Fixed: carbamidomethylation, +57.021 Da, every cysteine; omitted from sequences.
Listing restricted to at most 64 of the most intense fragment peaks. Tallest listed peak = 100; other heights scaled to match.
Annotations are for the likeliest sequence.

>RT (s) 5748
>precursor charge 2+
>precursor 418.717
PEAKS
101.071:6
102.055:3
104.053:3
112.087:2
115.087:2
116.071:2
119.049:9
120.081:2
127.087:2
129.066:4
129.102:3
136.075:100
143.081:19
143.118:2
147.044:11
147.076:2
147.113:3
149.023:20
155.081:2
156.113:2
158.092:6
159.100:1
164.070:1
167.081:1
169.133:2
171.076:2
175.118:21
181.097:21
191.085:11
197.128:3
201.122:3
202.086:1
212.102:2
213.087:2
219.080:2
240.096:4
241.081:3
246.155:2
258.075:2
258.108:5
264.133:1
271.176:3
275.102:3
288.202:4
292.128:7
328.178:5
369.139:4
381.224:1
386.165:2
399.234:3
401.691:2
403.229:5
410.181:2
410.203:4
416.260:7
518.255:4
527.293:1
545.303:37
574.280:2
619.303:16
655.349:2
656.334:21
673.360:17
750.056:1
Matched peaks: 175.118 is y1, 246.155 is y2, 416.260 is y4, 545.303 is y5, 673.360 is y6, 292.128 is b2, 158.092 is y1-NH3, 399.234 is y4-NH3, 527.293 is y5-H2O, 655.349 is y6-H2O, 656.334 is y6-NH3, 328.178 is y6-H2O^2+, 275.102 is b2-NH3, 264.133 is a2, 410.203 is prec-NH3^2+, 129.066 is GA internal, 240.096 is QE-H2O internal, 258.108 is QE internal, 101.071 is immonium Q, 102.055 is immonium E, 112.087 is immonium R-NH3, 136.075 is immonium Y
Top candidate: YQEIGAR (65%); QYEIGAR (5%)
Measured neutral mass: 835.419 Da

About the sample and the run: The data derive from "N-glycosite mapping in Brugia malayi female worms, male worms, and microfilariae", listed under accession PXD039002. Source species: Brugia malayi. enzyme=trypsin. The data come from Q Exactive.